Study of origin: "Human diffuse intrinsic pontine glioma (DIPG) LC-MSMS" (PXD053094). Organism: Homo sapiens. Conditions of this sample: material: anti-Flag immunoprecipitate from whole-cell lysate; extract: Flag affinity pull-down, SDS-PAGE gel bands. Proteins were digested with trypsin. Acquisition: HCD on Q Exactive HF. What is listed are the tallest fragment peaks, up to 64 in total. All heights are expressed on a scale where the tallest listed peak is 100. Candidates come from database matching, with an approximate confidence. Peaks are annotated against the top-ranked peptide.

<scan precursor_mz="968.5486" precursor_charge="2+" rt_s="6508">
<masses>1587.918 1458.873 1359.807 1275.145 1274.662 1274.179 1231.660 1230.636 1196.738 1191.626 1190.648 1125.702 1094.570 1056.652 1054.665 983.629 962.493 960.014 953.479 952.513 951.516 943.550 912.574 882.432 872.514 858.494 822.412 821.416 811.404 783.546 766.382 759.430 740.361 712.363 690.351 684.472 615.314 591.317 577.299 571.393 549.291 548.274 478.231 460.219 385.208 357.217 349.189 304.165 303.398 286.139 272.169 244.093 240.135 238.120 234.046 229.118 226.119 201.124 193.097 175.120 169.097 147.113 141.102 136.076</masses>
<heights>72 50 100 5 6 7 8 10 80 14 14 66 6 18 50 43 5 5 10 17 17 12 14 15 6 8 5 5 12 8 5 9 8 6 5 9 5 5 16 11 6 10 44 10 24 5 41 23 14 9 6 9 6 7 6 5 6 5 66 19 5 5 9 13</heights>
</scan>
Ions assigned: 175.120 (y1), 571.393 (y5), 684.472 (y6), 783.546 (y7), 983.629 (y9), 1054.665 (y10), 1125.702 (y11), 1196.738 (y12), 1359.807 (y13), 1458.873 (y14), 1587.918 (y15), 349.189 (b2), 478.231 (b3), 577.299 (b4), 740.361 (b5), 811.404 (b6), 882.432 (b7), 953.479 (b8), 460.219 (b3-H2O), 193.097 (a1), 712.363 (a5), 201.124 (int EV-CO), 229.118 (int EV), 357.217 (int KEV), 136.076 (Imm-Y)
Best hit: [+57.0215]-YKEVYAAAAEVLGLILR
How sure: 0.70
Precursor neutral mass: 1935.083 Da